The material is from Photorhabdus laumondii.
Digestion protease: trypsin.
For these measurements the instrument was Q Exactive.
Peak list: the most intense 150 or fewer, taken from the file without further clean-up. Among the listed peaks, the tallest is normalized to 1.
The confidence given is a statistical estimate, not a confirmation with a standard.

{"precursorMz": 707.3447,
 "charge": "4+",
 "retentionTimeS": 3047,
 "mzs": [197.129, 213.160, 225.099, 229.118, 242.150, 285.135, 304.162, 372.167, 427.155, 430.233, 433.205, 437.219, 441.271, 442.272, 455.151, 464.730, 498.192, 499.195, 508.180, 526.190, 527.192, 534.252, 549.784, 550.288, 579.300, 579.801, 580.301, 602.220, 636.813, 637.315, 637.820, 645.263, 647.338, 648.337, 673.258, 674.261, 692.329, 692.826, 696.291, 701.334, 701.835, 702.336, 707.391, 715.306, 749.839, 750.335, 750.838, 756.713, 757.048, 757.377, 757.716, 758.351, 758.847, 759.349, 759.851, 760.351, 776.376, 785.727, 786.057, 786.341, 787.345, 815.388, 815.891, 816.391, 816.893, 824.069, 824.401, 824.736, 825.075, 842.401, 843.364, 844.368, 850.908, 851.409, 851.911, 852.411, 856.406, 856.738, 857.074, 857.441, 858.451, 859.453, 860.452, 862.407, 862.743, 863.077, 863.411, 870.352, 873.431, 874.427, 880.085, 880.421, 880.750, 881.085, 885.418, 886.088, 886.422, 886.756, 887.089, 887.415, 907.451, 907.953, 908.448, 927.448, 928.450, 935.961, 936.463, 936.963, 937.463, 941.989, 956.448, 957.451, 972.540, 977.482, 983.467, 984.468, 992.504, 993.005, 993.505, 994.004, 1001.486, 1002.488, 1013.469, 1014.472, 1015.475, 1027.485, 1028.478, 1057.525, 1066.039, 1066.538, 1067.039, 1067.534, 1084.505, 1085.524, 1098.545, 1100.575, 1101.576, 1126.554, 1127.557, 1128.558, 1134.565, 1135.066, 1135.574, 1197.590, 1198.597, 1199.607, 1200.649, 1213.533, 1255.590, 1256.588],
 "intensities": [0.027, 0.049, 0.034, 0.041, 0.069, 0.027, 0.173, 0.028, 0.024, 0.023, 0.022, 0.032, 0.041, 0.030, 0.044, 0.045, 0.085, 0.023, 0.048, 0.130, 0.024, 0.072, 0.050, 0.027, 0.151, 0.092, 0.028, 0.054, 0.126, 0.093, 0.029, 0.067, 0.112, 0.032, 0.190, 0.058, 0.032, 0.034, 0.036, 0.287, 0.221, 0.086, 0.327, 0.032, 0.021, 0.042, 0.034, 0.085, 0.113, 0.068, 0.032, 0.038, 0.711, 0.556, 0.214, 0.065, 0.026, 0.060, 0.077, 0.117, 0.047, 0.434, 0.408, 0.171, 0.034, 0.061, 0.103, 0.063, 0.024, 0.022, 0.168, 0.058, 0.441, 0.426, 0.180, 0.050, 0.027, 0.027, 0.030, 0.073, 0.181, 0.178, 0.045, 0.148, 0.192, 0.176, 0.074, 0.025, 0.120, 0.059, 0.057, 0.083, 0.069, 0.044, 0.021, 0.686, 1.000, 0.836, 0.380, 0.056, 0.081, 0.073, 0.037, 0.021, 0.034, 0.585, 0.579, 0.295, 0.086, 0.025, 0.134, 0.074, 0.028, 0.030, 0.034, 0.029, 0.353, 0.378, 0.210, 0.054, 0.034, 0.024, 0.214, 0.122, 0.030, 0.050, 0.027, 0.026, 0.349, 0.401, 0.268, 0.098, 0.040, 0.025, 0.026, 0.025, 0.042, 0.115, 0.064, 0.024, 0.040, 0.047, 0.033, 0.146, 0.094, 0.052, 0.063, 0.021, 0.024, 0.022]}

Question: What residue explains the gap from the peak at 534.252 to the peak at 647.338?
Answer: Peak-to-peak difference 113.086; matches leucine or isoleucine (L/I), residue mass 113.084.

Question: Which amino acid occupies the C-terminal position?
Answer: Arginine, symbol R.

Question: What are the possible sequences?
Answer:
#1 GLADDSHFIGLAIDEDRQPELTEER: very strong, 99%

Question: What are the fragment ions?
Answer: int SH at 225.099 | int ID at 229.118 | b3 at 242.150 | int HF at 285.135 | y2 at 304.162 | int SHF at 372.167 | y3 at 433.205 | y7^2 at 437.219 | int DDSH at 455.151 | y4 at 534.252 | y9^2 at 579.300 | y9^2 iso1 at 579.801 | y9^2 iso2 at 580.301 | y10^2 at 636.813 | y10^2 iso1 at 637.315 | y10^2 iso2 at 637.820 | y5 at 647.338 | y5 iso1 at 648.337 | y11-H2O^2 at 692.329 | y11-NH3^2 at 692.826 | b7 at 696.291 | y11^2 at 701.334 | y11^2 iso1 at 701.835 | y11^2 iso2 at 702.336 | y12-H2O^2 at 749.839 | y12-NH3^2 at 750.335 | y12-NH3^2 iso1 at 750.838 | y19^3 at 756.713 | y19^3 iso1 at 757.048 | y19^3 iso2 at 757.377 | y19^3 iso3 at 757.716 | y12^2 at 758.847 | y12^2 iso1 at 759.349 | y12^2 iso2 at 759.851 | y12^2 iso3 at 760.351 | y6 at 776.376 | y20^3 at 785.727 | y20^3 iso1 at 786.057 | y13^2 at 815.388 | y13^2 iso1 at 815.891 | y13^2 iso2 at 816.391 | y13^2 iso3 at 816.893 | y21^3 at 824.069 | y21^3 iso1 at 824.401 | y21^3 iso2 at 824.736 | y21^3 iso3 at 825.075 | y14-NH3^2 at 842.401 | b8 at 843.364 | b8 iso1 at 844.368 | y14^2 at 850.908 | y14^2 iso1 at 851.409 | y14^2 iso2 at 851.911 | y14^2 iso3 at 852.411 | y7-NH3 at 856.406 | y22^3 at 862.407 | y22^3 iso1 at 862.743 | y22^3 iso2 at 863.077 | y22^3 iso3 at 863.411 | y7 at 873.431 | y7 iso1 at 874.427 | y23^3 at 886.088 | y23^3 iso1 at 886.422 | y23^3 iso2 at 886.756 | y23^3 iso3 at 887.089 | y15^2 at 907.451 | y15^2 iso1 at 907.953 | y15^2 iso2 at 908.448 | y16-NH3^2 at 927.448 | a9 at 928.450 | y16^2 at 935.961 | y16^2 iso1 at 936.463 | y16^2 iso2 at 936.963 | y16^2 iso3 at 937.463 | b9 at 956.448 | b9 iso1 at 957.451 | y17^2 at 992.504 | y17^2 iso1 at 993.005 | y17^2 iso2 at 993.505 | y17^2 iso3 at 994.004 | y8 at 1001.486 | y8 iso1 at 1002.488 | b10 at 1013.469 | b10 iso1 at 1014.472 | b10 iso2 at 1015.475 | y18-NH3^2 at 1057.525 | y18^2 at 1066.039 | y18^2 iso1 at 1066.538 | y18^2 iso2 at 1067.039 | y18^2 iso3 at 1067.534 | a11 at 1098.545 | b11 at 1126.554 | b11 iso1 at 1127.557 | b11 iso2 at 1128.558 | y19^2 at 1134.565 | y19^2 iso1 at 1135.066 | y19^2 iso2 at 1135.574 | b12 at 1197.590 | b12 iso1 at 1198.597 | b12 iso2 at 1199.607 | y10-NH3 at 1255.590 | y10-NH3 iso1 at 1256.588

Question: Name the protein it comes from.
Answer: Flavodoxin (fldA, A0A6L9JK12), residues 132 to 156.

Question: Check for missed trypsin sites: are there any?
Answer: Missed cleavages: 1; C-terminal to R17.

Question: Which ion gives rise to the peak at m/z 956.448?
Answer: You are looking at b9 at m/z 956.448, which corresponds to the first 9 residues (GLADDSHFI), charge 1+.

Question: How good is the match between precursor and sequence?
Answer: m/z (calc) = 707.3440; error = +1.0 ppm.